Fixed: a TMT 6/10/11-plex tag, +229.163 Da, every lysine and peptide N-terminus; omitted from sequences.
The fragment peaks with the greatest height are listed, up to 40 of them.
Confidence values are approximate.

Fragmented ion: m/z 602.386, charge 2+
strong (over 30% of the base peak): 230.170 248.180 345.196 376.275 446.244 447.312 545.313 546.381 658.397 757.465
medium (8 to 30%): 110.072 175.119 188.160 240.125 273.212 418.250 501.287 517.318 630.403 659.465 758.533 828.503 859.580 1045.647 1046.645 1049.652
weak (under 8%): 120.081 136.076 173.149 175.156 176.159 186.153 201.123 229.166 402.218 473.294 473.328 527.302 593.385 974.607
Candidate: DTVIVAK
Confidence: 99%
Not ruled out: nothing close
Modifications: only the fixed ones; Formula: C49[13C]8H100N10[15N]2O15; Calculated monoisotopic mass: 1202.7640 Da; Bond coverage: 6 of 6; Protein: Myosin-binding protein C, fast-type (MYBPC2, A0A3Q2KR66); Location: 137-143; Neutral mass: 1202.757 Da; Order not shown by the fragments: none
Peak annotations: 201.12 [internal-TV], 230.17 [tag ion], 345.20 [b1], 376.28 [y1], 418.25 [a2], 446.24 [b2], 447.31 [y2], 517.32 [a3], 527.30 [b3-H2O], 545.31 [b3], 546.38 [y3], 593.39 [precursor-H2O 2+], 630.40 [a4], 658.40 [b4], 659.47 [y4], 757.47 [b5], 758.53 [y5], 828.50 [b6], 859.58 [y6]

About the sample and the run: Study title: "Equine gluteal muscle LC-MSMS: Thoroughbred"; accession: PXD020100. Sample origin: Equus caballus. The study asks which muscle proteins and pathways underlie susceptibility to recurrent exertional rhabdomyolysis in Thoroughbred racehorses. Gluteus medius biopsies from race-trained mares taken after exercise were compared between healthy controls and RER-susceptible horses (between episodes) by TMT-labelled quantitative proteomics; dantrolene-treated susceptible horses were studied by RNA-seq. The single deposited run is a merged TMT11 multiplex containing all samples. Snap-frozen gluteus medius lysed in RIPA with protease inhibitors, FASP trypsin digestion, TMT11 labelling, fractionation, 125 min PepMap RSLC nanoLC, Q Exactive HF-X, top-20 HCD (120k MS1, 45k MS2). Experimental condition: strain: Thoroughbred; material: gluteus medius muscle; mixed groups: 5 RER-susceptible and 5 control horses in one TMT11 multiplex. Proteolysis was carried out with trypsin.